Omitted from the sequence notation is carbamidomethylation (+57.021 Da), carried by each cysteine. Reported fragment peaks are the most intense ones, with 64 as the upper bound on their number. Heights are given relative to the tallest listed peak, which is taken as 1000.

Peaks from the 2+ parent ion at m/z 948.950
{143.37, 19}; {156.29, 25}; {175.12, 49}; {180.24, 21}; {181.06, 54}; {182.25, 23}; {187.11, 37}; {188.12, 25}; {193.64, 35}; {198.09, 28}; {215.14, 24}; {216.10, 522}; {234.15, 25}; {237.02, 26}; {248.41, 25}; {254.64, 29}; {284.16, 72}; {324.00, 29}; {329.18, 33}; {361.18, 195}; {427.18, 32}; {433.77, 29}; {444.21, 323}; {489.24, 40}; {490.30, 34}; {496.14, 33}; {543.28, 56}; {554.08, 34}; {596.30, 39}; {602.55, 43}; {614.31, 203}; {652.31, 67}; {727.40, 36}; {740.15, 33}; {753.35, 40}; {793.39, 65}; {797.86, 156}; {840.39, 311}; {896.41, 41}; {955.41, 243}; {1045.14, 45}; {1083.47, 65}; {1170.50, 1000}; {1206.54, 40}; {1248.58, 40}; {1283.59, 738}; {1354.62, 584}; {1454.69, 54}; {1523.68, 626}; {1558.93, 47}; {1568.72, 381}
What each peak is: 175.12 (y1) | 361.18 (y3) | 489.24 (y4) | 652.31 (y5) | 753.35 (y6) | 840.39 (y7) | 955.41 (y8) | 1083.47 (y9) | 1170.50 (y10) | 1283.59 (y11) | 1354.62 (y12) | 1568.72 (y14) | 216.10 (b2) | 329.18 (b3) | 444.21 (b4) | 543.28 (b5) | 614.31 (b6) | 727.40 (b7) | 198.09 (b2-H2O) | 427.18 (b4-NH3) | 596.30 (b6-H2O)
Matches:
- SQIDVALSQDSTYQGER	99%
Modified residues: none
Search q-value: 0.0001
Protein: Regulator of nonsense transcripts 1 (Upf1, Q9EPU0)
Taxon: Mus musculus
Observed mass: 1895.885 Da
Residues whose order the peaks leave open: S1-Q2, G15-E16

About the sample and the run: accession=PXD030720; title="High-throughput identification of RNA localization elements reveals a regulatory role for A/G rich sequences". Sampled organism(s): Mus musculus. The study identifies RNA sequence elements in mouse 3′ UTRs that direct transcripts to neurites, using a massively parallel reporter assay in neuronal cell lines. Proteins binding the identified localization elements were found by pull-down with desthiobiotinylated RNA probes from lysates of differentiated CAD or N2a cells, followed by LC-MS/MS. Sample details: material: RNA pull-down eluate from differentiated neuronal cell lysate; extract: desthiobiotinylated RNA affinity purification. Peptides were produced with trypsin as the protease. Analysis was carried out on Q Exactive HF. Fragment peaks have been charge-reduced to 1+ wherever their charge could be determined.